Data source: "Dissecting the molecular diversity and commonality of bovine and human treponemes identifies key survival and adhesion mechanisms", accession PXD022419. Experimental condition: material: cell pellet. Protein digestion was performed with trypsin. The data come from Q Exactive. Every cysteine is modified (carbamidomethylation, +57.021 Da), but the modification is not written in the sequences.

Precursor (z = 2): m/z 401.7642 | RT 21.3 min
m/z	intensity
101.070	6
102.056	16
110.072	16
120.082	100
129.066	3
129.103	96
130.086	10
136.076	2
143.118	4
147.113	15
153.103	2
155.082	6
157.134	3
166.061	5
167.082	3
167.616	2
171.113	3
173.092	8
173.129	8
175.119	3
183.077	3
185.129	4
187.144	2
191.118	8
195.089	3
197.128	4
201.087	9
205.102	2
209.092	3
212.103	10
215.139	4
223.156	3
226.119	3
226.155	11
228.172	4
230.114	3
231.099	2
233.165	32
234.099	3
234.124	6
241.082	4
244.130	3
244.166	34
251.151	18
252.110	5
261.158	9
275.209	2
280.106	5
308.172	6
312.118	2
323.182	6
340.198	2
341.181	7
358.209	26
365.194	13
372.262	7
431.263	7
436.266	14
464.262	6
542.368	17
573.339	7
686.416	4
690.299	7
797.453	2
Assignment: FIAVKPK
Match probability: 95%
Also possible: nothing close
Monoisotopic mass: 801.5113 Da
Precursor mass error: +3.2 ppm
Matched intensity: 53%
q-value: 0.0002
Precursor neutral mass: 801.514 Da
Ion assignments: Imm-F (120.082), y1-18 (129.103), y1-17 (130.086), y1 (147.113), y2-18 (226.155), a2 (233.165), y2 (244.166), b2 (261.158), y3 (372.262), b4 (431.263), y5 (542.368)
Likely also present: LHGGVQEAELSKPNK (4+, m/z 402.47): b2 (251.151), b3 (308.172), y3 (358.209), b4 (365.194), b5 (464.262), y5 (573.339)